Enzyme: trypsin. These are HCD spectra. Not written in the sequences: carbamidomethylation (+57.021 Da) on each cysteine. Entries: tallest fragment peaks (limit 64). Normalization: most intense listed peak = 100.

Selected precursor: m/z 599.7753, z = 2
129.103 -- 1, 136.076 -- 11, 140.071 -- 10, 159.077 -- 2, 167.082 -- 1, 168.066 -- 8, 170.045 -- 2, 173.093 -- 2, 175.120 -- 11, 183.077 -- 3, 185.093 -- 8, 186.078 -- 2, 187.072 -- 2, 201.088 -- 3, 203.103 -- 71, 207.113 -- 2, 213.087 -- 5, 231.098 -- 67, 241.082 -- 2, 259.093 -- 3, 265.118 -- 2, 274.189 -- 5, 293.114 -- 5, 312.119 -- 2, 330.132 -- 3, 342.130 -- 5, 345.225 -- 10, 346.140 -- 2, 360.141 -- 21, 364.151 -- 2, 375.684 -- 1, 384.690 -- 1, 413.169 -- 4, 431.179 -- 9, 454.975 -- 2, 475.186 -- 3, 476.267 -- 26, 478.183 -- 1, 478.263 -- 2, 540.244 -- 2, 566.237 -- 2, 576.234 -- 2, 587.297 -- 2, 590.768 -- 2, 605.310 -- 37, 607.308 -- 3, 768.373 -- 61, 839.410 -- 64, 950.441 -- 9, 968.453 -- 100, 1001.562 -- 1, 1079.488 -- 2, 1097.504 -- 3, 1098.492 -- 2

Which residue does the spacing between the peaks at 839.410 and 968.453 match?
Gap of 129.043 observed, consistent with residue mass 129.043 for glutamate (E).

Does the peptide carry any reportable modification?
Yes. Modification entry: deamidation on Q2.

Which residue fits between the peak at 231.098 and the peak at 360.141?
Here the gap is 129.043, a match for glutamate (E) with its residue mass of 129.043.

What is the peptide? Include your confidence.
  TQ[Deamidated]EAYEMAVR: 0.99

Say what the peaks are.
136.076 → Y immonium
173.093 → internal-EA-CO
175.120 → y1
183.077 → internal-EA-H2O
201.088 → internal-EA
203.103 → a2
213.087 → b2-H2O
231.098 → b2
241.082 → internal-Q[Deamidated]E-H2O
259.093 → internal-Q[Deamidated]E
265.118 → internal-YE-CO
274.189 → y2
293.114 → internal-YE
312.119 → internal-Q[Deamidated]EA-H2O
330.132 → internal-Q[Deamidated]EA
342.130 → b3-H2O
345.225 → y3
346.140 → internal-EAY-H2O
360.141 → b3
364.151 → internal-EAY
375.684 → y6-H2O^2
384.690 → y6^2
413.169 → b4-H2O
431.179 → b4
476.267 → y4
540.244 → y9-H2O^2
576.234 → b5-H2O
587.297 → y5-H2O
590.768 → prec-H2O^2
605.310 → y5
768.373 → y6
839.410 → y7
950.441 → y8-H2O
968.453 → y8
1079.488 → y9-H2O
1097.504 → y9